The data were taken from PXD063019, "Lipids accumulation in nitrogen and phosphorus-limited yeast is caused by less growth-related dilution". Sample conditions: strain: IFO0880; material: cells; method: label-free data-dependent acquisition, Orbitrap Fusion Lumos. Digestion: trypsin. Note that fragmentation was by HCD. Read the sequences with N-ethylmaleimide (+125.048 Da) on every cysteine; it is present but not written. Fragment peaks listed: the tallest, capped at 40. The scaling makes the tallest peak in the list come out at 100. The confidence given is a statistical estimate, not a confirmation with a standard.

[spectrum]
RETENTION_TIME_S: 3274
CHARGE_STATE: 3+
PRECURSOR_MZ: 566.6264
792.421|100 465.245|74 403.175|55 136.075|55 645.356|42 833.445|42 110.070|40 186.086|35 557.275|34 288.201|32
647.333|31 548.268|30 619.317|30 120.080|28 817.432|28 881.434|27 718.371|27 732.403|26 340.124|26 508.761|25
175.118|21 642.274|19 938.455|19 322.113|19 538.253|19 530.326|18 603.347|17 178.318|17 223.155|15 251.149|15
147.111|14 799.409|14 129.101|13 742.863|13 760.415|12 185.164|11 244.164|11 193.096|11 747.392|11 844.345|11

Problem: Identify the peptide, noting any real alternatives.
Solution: RPMYVLGYDGGLQTK 99%

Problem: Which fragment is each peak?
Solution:
  147.111 y1
  603.347 y6
  718.371 y7
  881.434 y8
  938.455 y9
  548.268 b4
  647.333 b5
  760.415 b6
  817.432 b7
  129.101 y1-H2O
  136.075 immonium Y